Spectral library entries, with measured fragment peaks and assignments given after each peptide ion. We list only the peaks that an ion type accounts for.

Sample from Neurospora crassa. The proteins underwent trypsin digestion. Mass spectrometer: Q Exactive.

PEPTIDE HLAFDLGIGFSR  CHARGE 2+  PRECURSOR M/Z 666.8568
110.072 (1.000) imm. H
120.081 (0.540) imm. F
157.134 (0.125) int LA-CO
158.093 (0.057) y1-NH3
175.120 (0.249) y1
185.129 (0.076) int LA
223.156 (0.850) a2
245.129 (0.209) y2-NH3
251.151 (0.658) b2
304.178 (0.304) b3-H2O
322.188 (0.064) b3
466.240 (0.053) y4
636.349 (0.105) y6
749.433 (0.442) y7
864.462 (0.089) y8
1011.533 (0.132) y9
1082.565 (0.518) y10
1195.643 (0.163) y11
Posterior probability: 99%

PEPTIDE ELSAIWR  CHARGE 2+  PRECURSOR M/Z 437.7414
102.056 (0.140) a1
112.087 (0.078) imm. R-NH3
131.082 (0.257) int SA-CO
141.066 (0.126) int SA-H2O
157.109 (0.066) y1-H2O
157.134 (0.175) int AI-CO
158.093 (0.162) y1-NH3
159.077 (0.148) int SA
159.092 (0.303) imm. W
173.129 (0.105) int LS-CO
175.119 (1.000) y1
185.129 (0.098) int AI
201.124 (0.131) int LS
215.140 (0.752) a2
225.124 (0.162) b2-H2O
243.134 (0.064) b2
312.156 (0.201) b3-H2O
344.172 (0.331) y2-NH3
361.199 (0.745) y2
457.257 (0.059) y3-NH3
474.284 (0.585) y3
545.321 (0.303) y4
632.353 (0.916) y5
Posterior probability: 99%

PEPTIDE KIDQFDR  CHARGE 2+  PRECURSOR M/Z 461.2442
101.072 (0.165) imm. Q
101.108 (0.105) a1
112.088 (0.190) imm. R-NH3
120.081 (0.187) imm. F
158.093 (0.205) y1-NH3
175.119 (1.000) y1
547.260 (0.076) y4-H2O
565.274 (0.368) y4
680.302 (0.534) y5
793.384 (0.386) y6
Posterior probability: 99%

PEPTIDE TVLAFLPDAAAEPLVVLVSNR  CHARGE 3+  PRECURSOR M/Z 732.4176
102.056 (0.225) imm. E
115.087 (0.116) int AA-CO
120.081 (0.720) imm. F
143.082 (0.107) int AA
173.129 (0.882) a2
175.119 (0.483) y1
183.150 (0.435) int LP-CO
185.092 (0.077) int PD-CO
185.130 (0.140) int LA
185.166 (0.308) int VL-CO
201.088 (0.107) int AE
201.124 (0.725) b2
211.145 (0.479) int LP
213.087 (0.310) int PD
213.161 (0.295) int VL
284.124 (0.362) int PDA
289.163 (0.128) y2
296.200 (0.083) b3-H2O
310.212 (0.340) int PLV
314.207 (0.281) b3
332.200 (0.173) int LAF
355.162 (0.193) int PDAA
367.235 (0.107) b4-H2O
376.195 (0.269) y3
385.249 (0.126) b4
409.284 (0.131) int PLVV
426.199 (0.136) int PDAAA
475.264 (0.420) y4
514.306 (0.234) b5-H2O
532.316 (0.098) b5
588.347 (0.597) y5
627.389 (0.135) b6-H2O
687.422 (0.694) y6
786.484 (0.494) y7
899.573 (0.110) y8
996.622 (1.000) y9
1125.659 (0.152) y10
1196.697 (0.130) y11
Posterior probability: 99%

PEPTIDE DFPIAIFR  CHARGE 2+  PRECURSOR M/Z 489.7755
112.087 (0.015) imm. R-NH3
120.081 (0.592) imm. F
157.133 (0.035) int IA-CO
158.093 (0.054) y1-NH3
175.119 (0.246) y1
183.150 (0.696) int PI-CO
185.129 (0.052) int IA
211.145 (0.198) int PI
217.135 (0.017) int FP-CO
233.166 (0.038) int IF-CO
235.108 (0.744) a2
245.093 (0.040) b2-H2O
245.129 (0.012) int FP
261.159 (0.014) int IF
263.103 (0.056) b2
282.182 (0.163) int PIA
305.161 (0.173) y2-NH3
322.186 (0.080) y2
358.727 (0.106) y6++
395.267 (0.038) int PIAI
418.245 (0.023) y3-NH3
435.273 (0.133) y3
506.310 (1.000) y4
619.394 (0.494) y5
699.415 (0.025) y6-NH3
716.446 (0.604) y6
Posterior probability: 99%

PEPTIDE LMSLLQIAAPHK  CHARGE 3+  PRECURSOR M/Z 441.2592
101.072 (0.274) imm. Q
104.054 (0.176) imm. M
110.072 (0.442) imm. H
129.103 (0.383) y1-H2O
130.087 (0.153) y1-NH3
147.113 (0.213) y1
217.138 (0.559) a2
245.133 (0.195) b2
266.161 (0.232) y2-H2O
284.173 (0.339) y2
296.197 (0.094) int SLL-H2O
314.154 (0.404) b3-H2O
314.208 (0.129) int SLL
332.165 (0.209) b3
363.213 (0.201) y3-H2O
381.225 (1.000) y3
427.237 (0.097) b4-H2O
445.248 (0.101) b4
452.262 (0.190) y4
523.301 (0.467) y5
636.385 (0.307) y6
747.419 (0.202) y7-NH3
764.439 (0.089) y7
877.521 (0.108) y8
Posterior probability: 99%